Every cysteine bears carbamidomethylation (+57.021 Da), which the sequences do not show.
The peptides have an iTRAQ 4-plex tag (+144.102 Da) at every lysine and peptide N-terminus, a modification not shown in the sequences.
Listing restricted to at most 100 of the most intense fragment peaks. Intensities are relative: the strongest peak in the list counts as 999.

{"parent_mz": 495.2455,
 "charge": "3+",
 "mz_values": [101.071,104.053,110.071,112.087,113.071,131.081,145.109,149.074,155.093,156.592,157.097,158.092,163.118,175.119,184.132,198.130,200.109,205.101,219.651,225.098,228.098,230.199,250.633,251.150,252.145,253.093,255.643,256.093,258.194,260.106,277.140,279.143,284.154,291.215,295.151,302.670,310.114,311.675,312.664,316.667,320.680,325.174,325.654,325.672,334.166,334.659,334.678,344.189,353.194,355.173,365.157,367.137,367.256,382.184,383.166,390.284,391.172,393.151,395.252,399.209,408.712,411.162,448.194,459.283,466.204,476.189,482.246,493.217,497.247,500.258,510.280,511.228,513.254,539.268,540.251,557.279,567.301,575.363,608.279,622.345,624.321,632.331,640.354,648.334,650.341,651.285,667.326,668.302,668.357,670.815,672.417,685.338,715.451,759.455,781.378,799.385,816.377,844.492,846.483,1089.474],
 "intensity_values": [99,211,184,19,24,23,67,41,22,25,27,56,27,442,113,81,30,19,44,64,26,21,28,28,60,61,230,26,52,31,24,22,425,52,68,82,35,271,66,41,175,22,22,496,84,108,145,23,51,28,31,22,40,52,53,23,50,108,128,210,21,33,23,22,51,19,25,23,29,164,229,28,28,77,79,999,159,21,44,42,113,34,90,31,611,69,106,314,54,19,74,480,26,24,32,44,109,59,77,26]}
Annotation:
101.071 → immonium Q
104.053 → immonium M
110.071 → immonium H
112.087 → immonium R-NH3
145.109 → tag ion
156.592 → y2^2
158.092 → y1-NH3
175.119 → y1
198.130 → b2^2
200.109 → y3^2
225.098 → int. SH
230.199 → a1
250.633 → y4^2
253.093 → int. HD
255.643 → b3^2
258.194 → b1
260.106 → int. MQ
279.143 → y5^2
284.154 → b4^2
295.151 → y2-NH3
310.114 → int. HDG
325.672 → b5-H2O^2
334.166 → y6-H2O^2
334.659 → y6-NH3^2
334.678 → b5^2
367.256 → a2
382.184 → y3-NH3
383.166 → int. GTSH
395.252 → b2
399.209 → y3
411.162 → int. HDGT
482.246 → y4-H2O
500.258 → y4
510.280 → b3
539.268 → y5-H2O
540.251 → y5-NH3
557.279 → y5
567.301 → b4
650.341 → b5-H2O
667.326 → y6-H2O
685.338 → y6
781.378 → b6-H2O
799.385 → b6
816.377 → y7
1089.474 → y10
Match: LHDGTMQGTSHR 0.99
Modified residues: only the fixed ones; Elemental formula: C57[13C]3H98N21[15N]O20S; Calculated mass: 1482.7119 Da; Precursor mass error: +1.8 ppm; Taxon: Mus musculus; Neutral mass: 1482.715 Da

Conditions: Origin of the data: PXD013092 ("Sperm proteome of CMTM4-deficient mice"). The material is from Mus musculus. Experimental condition: material: sperm; itraq mix: Cmtm4 knockout and wild type. The proteins were cleaved with trypsin. MS used: Q Exactive.